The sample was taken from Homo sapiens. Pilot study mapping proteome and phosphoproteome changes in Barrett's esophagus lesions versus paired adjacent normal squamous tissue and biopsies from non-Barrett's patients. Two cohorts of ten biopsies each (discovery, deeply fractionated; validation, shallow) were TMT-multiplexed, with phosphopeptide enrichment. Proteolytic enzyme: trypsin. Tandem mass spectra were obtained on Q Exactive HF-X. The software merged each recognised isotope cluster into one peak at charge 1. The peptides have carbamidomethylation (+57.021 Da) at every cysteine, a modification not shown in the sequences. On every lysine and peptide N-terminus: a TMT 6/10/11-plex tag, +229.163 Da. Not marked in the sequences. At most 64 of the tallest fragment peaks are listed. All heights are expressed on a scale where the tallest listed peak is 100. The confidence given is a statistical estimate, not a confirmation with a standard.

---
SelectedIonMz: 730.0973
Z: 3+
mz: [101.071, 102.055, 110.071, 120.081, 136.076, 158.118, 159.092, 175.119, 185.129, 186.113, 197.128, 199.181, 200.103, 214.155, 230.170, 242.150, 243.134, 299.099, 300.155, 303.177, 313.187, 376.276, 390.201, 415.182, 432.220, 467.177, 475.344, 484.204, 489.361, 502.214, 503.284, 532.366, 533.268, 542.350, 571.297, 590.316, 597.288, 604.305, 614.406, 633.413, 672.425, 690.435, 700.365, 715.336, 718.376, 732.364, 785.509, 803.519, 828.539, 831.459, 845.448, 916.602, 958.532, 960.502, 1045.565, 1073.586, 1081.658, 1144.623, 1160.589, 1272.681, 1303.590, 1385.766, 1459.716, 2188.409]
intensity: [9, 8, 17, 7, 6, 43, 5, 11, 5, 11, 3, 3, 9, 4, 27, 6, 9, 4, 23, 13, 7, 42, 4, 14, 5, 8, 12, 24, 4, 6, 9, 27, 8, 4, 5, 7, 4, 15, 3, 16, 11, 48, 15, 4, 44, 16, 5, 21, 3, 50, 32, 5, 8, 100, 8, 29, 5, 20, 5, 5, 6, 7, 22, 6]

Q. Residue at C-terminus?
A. Lysine, K.

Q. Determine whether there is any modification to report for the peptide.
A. No modifications to list.

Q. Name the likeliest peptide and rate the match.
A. {"CISQLELAQLIGTGVK": "confident"}

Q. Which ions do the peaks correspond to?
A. 960.502 = b(6), 831.459 = b(5), 690.435 = y(5), 718.376 = b(4), 376.276 = y(1), 1073.586 = b(7), 230.170 = cleaved tag, 532.366 = y(3), 803.519 = y(6), 1144.623 = b(8), 633.413 = y(4), 700.365 = b(4)-H2O, 475.344 = y(2), 672.425 = y(5)-H2O, 101.071 = immonium Q, 503.284 = b(2), 200.103 = int. AQ, 243.134 = int. LE, 102.055 = immonium E, 313.187 = int. LAQ, 590.316 = b(3), 1385.766 = b(10), 242.150 = int. QL, 785.509 = y(6)-H2O, 185.129 = int. LA, 916.602 = y(7), 1272.681 = b(9), 390.201 = b(1), 214.155 = int. QL-CO

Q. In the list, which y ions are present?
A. y1, y2, y3, y4, y5, y6 and y7.

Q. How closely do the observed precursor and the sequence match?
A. The expected m/z is 730.0974, making the error -0.1 ppm.

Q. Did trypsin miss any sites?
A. Zero missed sites.